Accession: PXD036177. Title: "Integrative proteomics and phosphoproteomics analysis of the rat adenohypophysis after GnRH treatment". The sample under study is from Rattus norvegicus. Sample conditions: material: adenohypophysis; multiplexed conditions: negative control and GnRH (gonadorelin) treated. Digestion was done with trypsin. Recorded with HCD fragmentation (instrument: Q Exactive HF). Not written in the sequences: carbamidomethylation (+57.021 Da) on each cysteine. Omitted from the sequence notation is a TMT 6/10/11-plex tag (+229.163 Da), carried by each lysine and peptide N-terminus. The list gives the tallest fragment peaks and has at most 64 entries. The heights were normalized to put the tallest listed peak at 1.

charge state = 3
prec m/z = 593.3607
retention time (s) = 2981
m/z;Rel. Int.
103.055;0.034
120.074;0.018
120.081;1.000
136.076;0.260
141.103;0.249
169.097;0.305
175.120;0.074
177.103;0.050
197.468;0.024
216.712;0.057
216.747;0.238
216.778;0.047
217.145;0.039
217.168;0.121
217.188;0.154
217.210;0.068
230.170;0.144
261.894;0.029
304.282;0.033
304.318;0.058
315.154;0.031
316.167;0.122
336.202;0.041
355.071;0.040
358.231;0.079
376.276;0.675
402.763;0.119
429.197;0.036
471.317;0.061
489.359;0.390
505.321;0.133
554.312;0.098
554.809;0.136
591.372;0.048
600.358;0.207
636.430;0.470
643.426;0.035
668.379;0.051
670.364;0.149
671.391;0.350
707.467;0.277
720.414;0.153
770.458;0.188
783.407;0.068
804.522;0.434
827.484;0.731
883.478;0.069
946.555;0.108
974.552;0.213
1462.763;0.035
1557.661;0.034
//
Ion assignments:
376.276 → y1
489.359 → y2
636.430 → y3
707.467 → y4
804.522 → y5
402.763 → y5++
358.231 → b1
471.317 → b2
600.358 → b3
671.391 → b4
770.458 → b5
827.484 → b6
974.552 → b7
946.555 → a7
141.103 → internal-PA-CO
169.097 → internal-PA
316.167 → internal-FPA
120.081 → F immonium
230.170 → tag ion
Match: QIEAVGFPAFIK [99%]
Theoretical neutral mass: 1777.0544 Da
Precursor mass error: +3.3 ppm
Intensity explained: 71%
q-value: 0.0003
Protein match: Copper-transporting ATPase 1 (Atp7a, P70705)
Position in protein: 228-239
Protein's organism: Rattus norvegicus
Observed mass: 1777.060 Da
Residues the ladder does not order: none
Likely interfering peptide: TFLEYLDYEK, charge 3, m/z 593.66; its peaks: y2 505.321, b3 591.372, y3 668.379, b4 720.414, y4 783.407, b5 883.478